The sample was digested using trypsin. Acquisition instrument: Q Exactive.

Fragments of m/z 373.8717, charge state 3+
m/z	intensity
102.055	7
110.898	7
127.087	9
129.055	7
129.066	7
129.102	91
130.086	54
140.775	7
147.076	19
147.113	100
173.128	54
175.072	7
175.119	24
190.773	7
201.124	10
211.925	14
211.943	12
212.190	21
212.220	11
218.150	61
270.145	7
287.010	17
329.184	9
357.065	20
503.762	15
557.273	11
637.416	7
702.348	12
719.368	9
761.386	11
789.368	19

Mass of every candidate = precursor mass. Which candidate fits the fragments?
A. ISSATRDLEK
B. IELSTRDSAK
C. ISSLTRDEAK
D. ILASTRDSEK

ISSLTRDEAK, listed as C. b and y ions matched: 3 for A, 3 for B, 5 for C and 2 for D.

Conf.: 99%
Marked peaks:
147.113,y1
218.150,y2
719.368,y6
503.762,y9 2+
201.124,b2
129.102,y1-H2O
130.086,y1-NH3
329.184,y3-H2O
702.348,y6-NH3
270.145,b3-H2O
173.128,a2
147.076,int. SS-CO
175.072,int. SS
102.055,immonium E